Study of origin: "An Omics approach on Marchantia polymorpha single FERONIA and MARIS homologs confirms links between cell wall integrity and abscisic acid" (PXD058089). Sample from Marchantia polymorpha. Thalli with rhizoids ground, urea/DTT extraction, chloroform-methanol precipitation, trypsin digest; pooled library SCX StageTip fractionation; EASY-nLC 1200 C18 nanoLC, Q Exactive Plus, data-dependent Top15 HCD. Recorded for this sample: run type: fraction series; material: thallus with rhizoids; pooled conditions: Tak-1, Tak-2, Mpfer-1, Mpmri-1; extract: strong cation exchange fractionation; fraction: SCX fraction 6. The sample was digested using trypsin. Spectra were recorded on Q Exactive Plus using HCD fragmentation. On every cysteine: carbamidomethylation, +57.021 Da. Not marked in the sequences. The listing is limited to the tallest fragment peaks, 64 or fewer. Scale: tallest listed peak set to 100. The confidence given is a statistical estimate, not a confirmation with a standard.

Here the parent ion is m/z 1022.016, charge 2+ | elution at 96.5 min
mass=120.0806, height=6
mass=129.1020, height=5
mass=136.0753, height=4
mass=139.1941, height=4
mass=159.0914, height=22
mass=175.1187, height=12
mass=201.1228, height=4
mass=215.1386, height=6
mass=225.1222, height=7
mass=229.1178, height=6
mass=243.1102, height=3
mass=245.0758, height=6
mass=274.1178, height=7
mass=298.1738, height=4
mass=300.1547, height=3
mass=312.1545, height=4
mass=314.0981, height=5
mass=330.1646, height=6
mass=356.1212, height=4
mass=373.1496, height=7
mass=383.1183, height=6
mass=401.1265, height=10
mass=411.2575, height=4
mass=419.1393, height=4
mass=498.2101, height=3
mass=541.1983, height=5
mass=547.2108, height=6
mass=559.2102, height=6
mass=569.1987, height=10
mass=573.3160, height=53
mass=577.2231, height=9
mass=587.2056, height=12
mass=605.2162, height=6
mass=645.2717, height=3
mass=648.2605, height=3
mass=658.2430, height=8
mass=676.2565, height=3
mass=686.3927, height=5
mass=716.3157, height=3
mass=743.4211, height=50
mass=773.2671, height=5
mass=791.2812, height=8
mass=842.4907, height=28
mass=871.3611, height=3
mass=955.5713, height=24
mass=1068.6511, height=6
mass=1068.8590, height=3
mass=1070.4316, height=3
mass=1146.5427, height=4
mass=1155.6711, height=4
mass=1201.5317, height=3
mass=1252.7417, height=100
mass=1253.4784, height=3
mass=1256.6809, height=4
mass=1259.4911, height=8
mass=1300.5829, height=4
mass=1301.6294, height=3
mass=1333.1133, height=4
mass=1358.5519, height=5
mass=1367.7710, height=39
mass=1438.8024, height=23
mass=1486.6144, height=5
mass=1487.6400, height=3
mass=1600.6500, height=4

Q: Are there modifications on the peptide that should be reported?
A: The answer is no.

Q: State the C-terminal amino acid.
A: R = arginine.

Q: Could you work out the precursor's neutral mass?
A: 2042.017 Da, i.e. (m/z − 1.00728) × 2.

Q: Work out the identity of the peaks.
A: {"y1": 175.1187, "y5": 573.3160, "y6": 686.3927, "y7": 743.4211, "y8": 842.4907, "y9": 955.5713, "y10": 1068.6511, "y11": 1155.6711, "y12": 1252.7417, "y13": 1367.7710, "y14": 1438.8024, "b2": 245.0758, "b4": 419.1393, "b5": 605.2162, "b6": 676.2565, "b7": 791.2812, "b11": 1201.5317, "b12": 1300.5829, "b3-H2O": 314.0981, "b4-H2O": 401.1265, "b5-H2O": 587.2056, "b6-H2O": 658.2430, "b7-H2O": 773.2671, "b10-H2O": 1070.4316, "a5": 577.2231, "a6": 648.2605, "internal-SL": 201.1228, "internal-SW": 274.1178, "internal-PSL": 298.1738, "internal-WAD": 373.1496, "internal-PSLL": 411.2575, "immonium W": 159.0914}

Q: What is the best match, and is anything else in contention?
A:
1. EDSSWADPSLLVGLPMAVR (99%)
Looks chimeric with: DITLNGAVEQMYDEMASR (2+, m/z 1021.96): b2 229.1178, b3 330.1646, y7 871.3611, y10 1259.4911, y13 1486.6144